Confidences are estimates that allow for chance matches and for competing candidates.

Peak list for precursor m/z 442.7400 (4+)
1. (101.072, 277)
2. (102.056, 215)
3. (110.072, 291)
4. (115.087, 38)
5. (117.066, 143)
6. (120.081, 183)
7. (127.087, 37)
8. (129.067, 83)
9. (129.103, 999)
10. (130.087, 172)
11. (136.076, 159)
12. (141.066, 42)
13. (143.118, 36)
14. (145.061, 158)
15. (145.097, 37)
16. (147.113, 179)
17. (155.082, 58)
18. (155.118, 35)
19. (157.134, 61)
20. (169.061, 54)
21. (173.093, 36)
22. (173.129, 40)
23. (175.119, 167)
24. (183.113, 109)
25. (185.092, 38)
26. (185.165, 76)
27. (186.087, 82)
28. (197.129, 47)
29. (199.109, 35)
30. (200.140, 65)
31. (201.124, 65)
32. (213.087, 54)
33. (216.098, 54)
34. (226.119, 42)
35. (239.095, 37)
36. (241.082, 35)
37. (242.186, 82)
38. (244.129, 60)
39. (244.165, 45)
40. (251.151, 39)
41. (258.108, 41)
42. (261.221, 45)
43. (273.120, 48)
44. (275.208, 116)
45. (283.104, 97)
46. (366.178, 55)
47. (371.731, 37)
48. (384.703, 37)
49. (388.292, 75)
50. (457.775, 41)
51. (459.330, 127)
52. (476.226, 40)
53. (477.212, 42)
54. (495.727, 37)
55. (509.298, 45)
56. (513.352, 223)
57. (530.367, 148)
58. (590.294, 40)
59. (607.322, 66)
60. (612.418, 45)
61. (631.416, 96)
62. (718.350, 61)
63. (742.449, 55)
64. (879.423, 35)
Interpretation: SGQVEHLQQETAALKK selected as M+1
Probability correct: 0.90
Bond coverage: 8 of 15
Measured neutral mass: 1766.931 Da (M+1 peak)
Order taken from the database: S1-G2, V4-E10
Identified fragments: 129.103 -> y1-18; 110.072 -> imm(H); 101.072 -> imm(Q); 102.056 -> imm(E); 147.113 -> y1; 130.087 -> y1-17; 145.061 -> b2; 530.367 -> y5; 117.066 -> a2; 459.330 -> y4; 275.208 -> y2; 631.416 -> y6; 388.292 -> y3; 244.129 -> int TAA; 366.178 -> int VEH; 742.449 -> y7-18; 273.120 -> b3; 226.119 -> int TAA-18; 371.731 -> y7-18^2+

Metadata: The sample originates from Homo sapiens. Sample details: material: peripheral blood mononuclear cells; treatment: untreated control; extract: nuclear proteins; method: Q Exactive LC-MS/MS. The peptides result from digestion with trypsin. Note that fragmentation was by HCD.